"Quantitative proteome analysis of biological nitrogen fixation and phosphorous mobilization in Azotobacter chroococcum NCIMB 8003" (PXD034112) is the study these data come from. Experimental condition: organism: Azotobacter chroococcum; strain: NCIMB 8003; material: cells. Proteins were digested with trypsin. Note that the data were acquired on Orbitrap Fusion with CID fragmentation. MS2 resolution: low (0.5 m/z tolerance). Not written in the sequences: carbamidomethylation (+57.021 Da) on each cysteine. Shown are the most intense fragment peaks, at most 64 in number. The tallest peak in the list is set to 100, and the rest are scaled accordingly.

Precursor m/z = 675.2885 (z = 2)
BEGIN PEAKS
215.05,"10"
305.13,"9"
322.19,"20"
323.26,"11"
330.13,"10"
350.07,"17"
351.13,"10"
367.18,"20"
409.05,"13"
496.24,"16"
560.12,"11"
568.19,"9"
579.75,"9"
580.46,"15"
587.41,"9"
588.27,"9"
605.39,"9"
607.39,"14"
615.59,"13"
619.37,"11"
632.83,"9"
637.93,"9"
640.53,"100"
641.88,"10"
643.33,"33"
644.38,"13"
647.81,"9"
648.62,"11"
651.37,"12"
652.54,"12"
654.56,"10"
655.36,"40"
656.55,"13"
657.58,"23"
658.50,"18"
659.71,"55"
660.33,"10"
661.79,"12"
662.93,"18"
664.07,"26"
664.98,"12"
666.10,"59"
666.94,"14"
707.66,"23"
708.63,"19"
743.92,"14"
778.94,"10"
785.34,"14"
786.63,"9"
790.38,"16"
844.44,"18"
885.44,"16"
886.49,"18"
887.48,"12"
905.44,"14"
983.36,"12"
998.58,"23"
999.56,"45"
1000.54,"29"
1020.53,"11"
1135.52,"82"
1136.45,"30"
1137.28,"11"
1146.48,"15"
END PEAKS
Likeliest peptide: DVDDDFFEYGK
Confidence in the match: 0.99
Chemical formula: C61H80N12O23 | Error: +12.2 ppm | Intensity explained: 31%
Fragment assignments:
367.18	y3
496.24	y4
643.33	y5
322.19	y5(2+)
790.38	y6
905.44	y7
1020.53	y8
1135.52	y9
215.05	b2
330.13	b3
560.12	b5
983.36	b8
1146.48	b9
666.10	parent-H2O(2+)
644.38	y5 M+1
1136.45	y9 M+1